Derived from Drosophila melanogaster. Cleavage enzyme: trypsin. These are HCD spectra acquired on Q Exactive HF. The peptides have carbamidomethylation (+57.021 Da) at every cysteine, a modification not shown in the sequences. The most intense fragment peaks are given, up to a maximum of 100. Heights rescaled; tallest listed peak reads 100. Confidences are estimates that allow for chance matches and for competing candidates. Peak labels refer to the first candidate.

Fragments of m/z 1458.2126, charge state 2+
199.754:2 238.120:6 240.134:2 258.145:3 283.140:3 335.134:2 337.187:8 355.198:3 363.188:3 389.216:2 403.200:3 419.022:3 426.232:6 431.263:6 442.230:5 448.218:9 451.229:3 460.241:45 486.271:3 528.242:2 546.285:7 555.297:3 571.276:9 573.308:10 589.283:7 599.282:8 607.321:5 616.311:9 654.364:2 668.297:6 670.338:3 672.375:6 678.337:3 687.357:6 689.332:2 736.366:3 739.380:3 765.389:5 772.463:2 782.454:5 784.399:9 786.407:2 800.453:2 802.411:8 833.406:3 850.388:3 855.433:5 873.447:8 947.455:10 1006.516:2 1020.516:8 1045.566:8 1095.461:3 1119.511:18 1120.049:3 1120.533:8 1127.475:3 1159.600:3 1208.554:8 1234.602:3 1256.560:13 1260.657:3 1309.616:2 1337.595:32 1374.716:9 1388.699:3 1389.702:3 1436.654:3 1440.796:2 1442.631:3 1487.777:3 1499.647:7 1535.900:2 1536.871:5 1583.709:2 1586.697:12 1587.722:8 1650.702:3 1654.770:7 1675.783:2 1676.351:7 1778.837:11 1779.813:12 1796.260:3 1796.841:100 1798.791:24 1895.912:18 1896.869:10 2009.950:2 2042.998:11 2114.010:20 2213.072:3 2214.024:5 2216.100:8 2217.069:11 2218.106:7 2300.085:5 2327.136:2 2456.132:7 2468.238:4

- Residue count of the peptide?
  27 residues.

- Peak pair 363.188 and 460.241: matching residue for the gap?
  The residue mass of proline (P) is 97.053, which matches the gap of 97.053.

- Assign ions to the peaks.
  - 363.188: y3 +SEK
- 460.241: y4 +P
- 589.283: y5 +E
- 833.406: y7 +ML
- 947.455: y8 +N
- 1119.511: y10 +GD
- 1256.560: y11 +H
- 1442.631: y12 +W
- 1499.647: y13 +G
- 1586.697: y14 +S
- 850.388: y15++ +I
- 1796.841: y16 +P
- 1895.912: y17 +V
- 2042.998: y18 +F
- 2114.010: y19 +A
- 2213.072: y20 +V
- 2300.085: y21 +S
- 2468.238: y23 +PA
- 1234.602: y23++
- 448.218: b4
- 616.311: b6 +PA
- 802.411: b8 +SV
- 873.447: b9 +A
- 1020.516: b10 +F
- 2214.024: b21
- 2327.136: b22 +L
- 2456.132: b23 +E
- 258.145: y2-H2O
- 442.230: y4-H2O
- 571.276: y5-H2O
- 1778.837: y16-H2O
- 1779.813: y16-NH3
- 528.242: b5-NH3
- 599.282: b6-NH3
- 784.399: b8-H2O
- 855.433: b9-H2O
- 283.140: internal NPA
- 335.134: internal GYN
- 355.198: internal PASV
- 573.308: internal PASVAF
- 678.337: internal PISGWH

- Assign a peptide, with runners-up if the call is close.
  IGYNPASVAFVPISGWHGDNMLEPSEK [very high, 99%]